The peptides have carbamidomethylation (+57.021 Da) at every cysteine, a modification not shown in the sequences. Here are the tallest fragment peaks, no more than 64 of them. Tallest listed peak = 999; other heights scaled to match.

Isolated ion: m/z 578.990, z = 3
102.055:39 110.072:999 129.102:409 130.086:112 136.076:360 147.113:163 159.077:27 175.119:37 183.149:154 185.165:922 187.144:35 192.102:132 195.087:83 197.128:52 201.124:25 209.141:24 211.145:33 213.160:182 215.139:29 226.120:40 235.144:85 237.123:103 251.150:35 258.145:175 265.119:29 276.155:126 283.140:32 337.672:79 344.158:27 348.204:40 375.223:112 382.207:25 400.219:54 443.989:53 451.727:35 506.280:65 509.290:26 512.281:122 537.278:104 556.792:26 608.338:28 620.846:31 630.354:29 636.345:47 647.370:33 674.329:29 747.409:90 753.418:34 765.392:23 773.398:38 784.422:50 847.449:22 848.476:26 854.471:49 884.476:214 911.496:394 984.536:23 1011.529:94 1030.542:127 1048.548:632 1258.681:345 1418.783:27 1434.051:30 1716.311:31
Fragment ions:
102.055	imm E
110.072	imm H
129.102	y1-H2O
130.086	y1-NH3
136.076	imm Y
147.113	y1
159.077	internal GT
183.149	internal PL-CO
185.165	a2
195.087	internal HG
211.145	internal PL
213.160	b2
237.123	internal YT-CO
251.150	internal LH
258.145	y2-H2O
265.119	internal YT
276.155	y2
348.204	internal PLH
375.223	y3
512.281	y4
608.338	y5-NH3
620.846	y12-H2O++
753.418	y7
854.471	y8
911.496	y9
1030.542	y10-H2O
1048.548	y10
1258.681	y12
Rank 1: IVYTPLHGTGALHVEK (firm)
Modifications: none; Calculated mass: 1733.9465 Da; Bond coverage: 10 of 15; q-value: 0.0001; Protein match: Phospho-sugar mutase (pgcA, A0A0B7H150); Location: 238-253; Order not shown by the fragments: I1-V2, Y3-T4, P5-L6, G10-L12

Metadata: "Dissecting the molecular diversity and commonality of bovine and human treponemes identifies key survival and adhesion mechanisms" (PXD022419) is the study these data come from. Experimental condition: material: cell pellet. Protease used: trypsin. Instrument = Q Exactive.